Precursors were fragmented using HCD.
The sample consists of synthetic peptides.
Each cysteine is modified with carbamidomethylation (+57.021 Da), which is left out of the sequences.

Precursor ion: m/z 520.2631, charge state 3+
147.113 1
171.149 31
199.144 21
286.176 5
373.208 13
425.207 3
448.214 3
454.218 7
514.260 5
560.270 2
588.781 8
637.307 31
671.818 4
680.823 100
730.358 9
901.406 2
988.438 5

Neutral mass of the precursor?
1557.767 Da = 3 × (m/z − 1.00728).

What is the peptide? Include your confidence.
VVSPGPENKYDPEK (firm)

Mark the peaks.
[(147.11, "y1"), (171.15, "a2"), (199.14, "b2"), (286.18, "b3"), (373.21, "y3"), (425.21, "y11(3+)"), (454.22, "y12(3+)"), (514.26, "prec-18(3+)"), (560.27, "y9(2+)"), (588.78, "y10(2+)"), (637.31, "y11(2+)"), (671.82, "y12-18(2+)"), (680.82, "y12(2+)"), (730.36, "y13(2+)")]